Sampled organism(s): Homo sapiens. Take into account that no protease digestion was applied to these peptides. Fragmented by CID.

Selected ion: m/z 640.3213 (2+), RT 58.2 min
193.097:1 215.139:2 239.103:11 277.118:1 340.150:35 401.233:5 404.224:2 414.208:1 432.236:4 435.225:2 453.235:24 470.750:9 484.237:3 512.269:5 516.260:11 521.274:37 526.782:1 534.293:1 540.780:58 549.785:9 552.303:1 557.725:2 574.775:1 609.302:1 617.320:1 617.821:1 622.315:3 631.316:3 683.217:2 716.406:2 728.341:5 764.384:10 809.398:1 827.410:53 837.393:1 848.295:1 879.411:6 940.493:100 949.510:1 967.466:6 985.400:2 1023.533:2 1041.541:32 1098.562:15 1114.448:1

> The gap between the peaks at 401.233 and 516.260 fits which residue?
The spacing of 115.027 matches aspartate (D), whose residue mass is 115.027.

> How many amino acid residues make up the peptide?
It has 11 residues.

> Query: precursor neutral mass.
Take the m/z, subtract 1.00728, multiply what remains by 2, and you get 1278.628 Da.

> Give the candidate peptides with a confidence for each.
{"RIMDPDVITGY": "99%"}

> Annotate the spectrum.
internal IT = 215.139 | y2 = 239.103 | y3 = 340.150 | b3 = 401.233 | b7(2+) = 414.208 | y4-18 = 435.225 | y4 = 453.235 | b8(2+) = 470.750 | b9-18(2+) = 512.269 | b4 = 516.260 | b9(2+) = 521.274 | y5-18 = 534.293 | b10-18(2+) = 540.780 | b10(2+) = 549.785 | y5 = 552.303 | precursor-18(2+) = 631.316 | b6 = 728.341 | y7 = 764.384 | b7-18 = 809.398 | b7 = 827.410 | y8 = 879.411 | b8 = 940.493 | b9-18 = 1023.533 | b9 = 1041.541 | b10 = 1098.562

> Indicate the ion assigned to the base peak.
Ion b8 is the peak at m/z 940.493: the first 8 residues (RIMDPDVI), charge 1+.